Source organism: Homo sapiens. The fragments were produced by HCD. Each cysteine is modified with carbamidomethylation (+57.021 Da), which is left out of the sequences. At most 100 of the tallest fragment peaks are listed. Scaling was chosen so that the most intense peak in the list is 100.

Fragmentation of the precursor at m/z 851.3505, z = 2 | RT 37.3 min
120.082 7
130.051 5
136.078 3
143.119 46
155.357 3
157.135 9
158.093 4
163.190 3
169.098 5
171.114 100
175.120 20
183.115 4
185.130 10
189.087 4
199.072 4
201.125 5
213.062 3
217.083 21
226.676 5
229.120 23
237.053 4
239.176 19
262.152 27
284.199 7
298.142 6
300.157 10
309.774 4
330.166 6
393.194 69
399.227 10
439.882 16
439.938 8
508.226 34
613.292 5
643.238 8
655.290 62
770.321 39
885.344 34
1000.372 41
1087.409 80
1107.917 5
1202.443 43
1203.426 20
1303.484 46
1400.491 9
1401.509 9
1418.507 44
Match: VALDTDSDDDFDMSR - very strong, 99%
Mods: none
Molecular formula: C68H104N18O31S
Monoisotopic mass: 1700.6836 Da
Intensity explained: 87%
Cleavages seen: 13 of 14
Neutral mass: 1700.686 Da
Fragment annotation: 120.082 = imm(F), 143.119 = a2, 157.135 = int AL-CO, 158.093 = y1-NH3, 171.114 = b2, 175.120 = y1, 185.130 = int AL, 189.087 = int DT-CO, 199.072 = int DT-H2O, 201.125 = int LD-CO, 217.083 = int DT, 229.120 = int LD, 262.152 = y2, 284.199 = b3, 300.157 = int ALD, 330.166 = int LDT, 393.194 = y3, 399.227 = b4, 508.226 = y4, 643.238 = y11-H2O²⁺, 655.290 = y5, 770.321 = y6, 885.344 = y7, 1000.372 = y8, 1087.409 = y9, 1202.443 = y10, 1303.484 = y11, 1400.491 = y12-H2O, 1418.507 = y12